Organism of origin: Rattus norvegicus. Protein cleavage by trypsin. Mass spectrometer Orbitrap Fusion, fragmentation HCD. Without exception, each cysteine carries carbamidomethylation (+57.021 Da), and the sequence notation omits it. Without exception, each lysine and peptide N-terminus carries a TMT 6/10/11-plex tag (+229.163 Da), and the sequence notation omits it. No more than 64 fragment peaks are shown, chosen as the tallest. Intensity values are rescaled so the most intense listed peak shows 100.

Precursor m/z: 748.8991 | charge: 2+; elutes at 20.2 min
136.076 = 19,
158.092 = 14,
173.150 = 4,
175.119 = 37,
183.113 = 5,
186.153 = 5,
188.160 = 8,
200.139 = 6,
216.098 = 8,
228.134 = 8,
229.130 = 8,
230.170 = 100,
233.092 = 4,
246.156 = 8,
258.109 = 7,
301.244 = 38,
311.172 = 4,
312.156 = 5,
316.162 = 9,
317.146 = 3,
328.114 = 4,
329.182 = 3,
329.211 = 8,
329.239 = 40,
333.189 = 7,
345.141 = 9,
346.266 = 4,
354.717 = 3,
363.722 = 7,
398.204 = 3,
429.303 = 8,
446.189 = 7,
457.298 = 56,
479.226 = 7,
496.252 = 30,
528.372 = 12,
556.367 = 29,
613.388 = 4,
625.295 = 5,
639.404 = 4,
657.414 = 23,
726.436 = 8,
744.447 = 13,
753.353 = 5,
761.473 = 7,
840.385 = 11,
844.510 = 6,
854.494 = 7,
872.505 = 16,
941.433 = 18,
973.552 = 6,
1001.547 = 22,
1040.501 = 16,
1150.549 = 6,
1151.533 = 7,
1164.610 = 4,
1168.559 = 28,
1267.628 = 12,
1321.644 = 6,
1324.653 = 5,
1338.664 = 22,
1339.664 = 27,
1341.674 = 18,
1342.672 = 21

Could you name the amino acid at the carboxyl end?
That is arginine (R).

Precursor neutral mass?
It comes to 1495.784 Da, via (m/z − 1.00728) × 2.

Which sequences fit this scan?
VQVTSQEYSAR
Certainty: 0.99
Competing matches: none close

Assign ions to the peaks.
136.076 -> immonium Y, 158.092 -> y1-NH3, 175.119 -> y1, 200.139 -> int QV-CO, 216.098 -> int SQ, 228.134 -> int QV, 229.130 -> y2-NH3, 230.170 -> cleaved tag, 246.156 -> y2, 258.109 -> int QE, 301.244 -> a1, 311.172 -> int QVT-H2O, 316.162 -> y3-NH3, 317.146 -> int TSQ, 329.182 -> int QVT, 329.239 -> b1, 333.189 -> y3, 345.141 -> int SQE, 429.303 -> a2, 446.189 -> int TSQE, 457.298 -> b2, 479.226 -> y4-NH3, 496.252 -> y4, 528.372 -> a3, 556.367 -> b3, 625.295 -> y5, 639.404 -> b4-H2O, 657.414 -> b4, 726.436 -> b5-H2O, 744.447 -> b5, 753.353 -> y6, 840.385 -> y7, 844.510 -> a6, 854.494 -> b6-H2O, 872.505 -> b6, 941.433 -> y8, 973.552 -> a7, 1001.547 -> b7, 1040.501 -> y9, 1150.549 -> y10-H2O, 1151.533 -> y10-NH3, 1164.610 -> b8, 1168.559 -> y10

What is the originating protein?
Contactin-1 (Cntn1, Q63198), residues 859 to 869.

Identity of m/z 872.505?
The peak at m/z 872.505 is b6: the first 6 residues (VQVTSQ), charge 1+.

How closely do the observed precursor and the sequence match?
Taking 748.8990 as the calculated m/z, the error equals +0.2 ppm.